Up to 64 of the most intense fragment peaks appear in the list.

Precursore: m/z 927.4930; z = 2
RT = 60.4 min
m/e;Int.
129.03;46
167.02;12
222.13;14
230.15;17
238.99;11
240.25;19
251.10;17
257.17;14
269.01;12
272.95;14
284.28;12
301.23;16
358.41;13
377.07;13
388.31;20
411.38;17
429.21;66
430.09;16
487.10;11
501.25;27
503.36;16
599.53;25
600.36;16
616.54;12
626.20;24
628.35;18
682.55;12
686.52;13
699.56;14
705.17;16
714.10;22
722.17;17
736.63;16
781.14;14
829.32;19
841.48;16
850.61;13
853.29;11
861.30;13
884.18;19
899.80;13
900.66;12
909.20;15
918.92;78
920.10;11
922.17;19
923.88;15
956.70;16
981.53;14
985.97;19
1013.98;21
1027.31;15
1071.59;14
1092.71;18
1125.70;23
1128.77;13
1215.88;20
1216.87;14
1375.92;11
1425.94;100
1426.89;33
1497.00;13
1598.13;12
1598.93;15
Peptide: KQTAPLSDYYAGTGLLR, 99%
Error: +1.7 ppm | Bond coverage: 8 of 16 | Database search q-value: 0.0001 | Organism: Methylorubrum extorquens | Order not shown by the fragments: K1-Q2, P5-L6, Y10-A11, G12-R17
Labelled peaks: 1425.94 [y13], 918.92 [p-H2O^2+], 429.21 [b4], 1426.89 [y13 isotope], 599.53 [y6-NH3 or y11-H2O^2+], 1013.98 [y9], 1215.88 [y11], 240.25 [b2-NH3], 411.38 [b4-H2O], 841.48 [b8], 430.09 [b4 isotope], 1598.93 [y15 isotope], 1216.87 [y11 isotope], 257.17 [b2], 850.61 [y8], 358.41 [b3], 1497.00 [y14], 1128.77 [y10], 1598.13 [y15], 616.54 [y6]

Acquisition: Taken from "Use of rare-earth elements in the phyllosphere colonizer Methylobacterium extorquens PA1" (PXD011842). Sample: Methylorubrum extorquens PA1. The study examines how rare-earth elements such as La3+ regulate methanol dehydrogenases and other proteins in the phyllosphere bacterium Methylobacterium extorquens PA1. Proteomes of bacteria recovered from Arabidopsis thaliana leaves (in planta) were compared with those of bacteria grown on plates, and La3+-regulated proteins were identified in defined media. Experimental condition: strain: PA1; material: bacterial cells. For digestion, trypsin was used. Fragmentation by HCD; spectra measured on Orbitrap Fusion. Fragment tolerance: 0.5 m/z.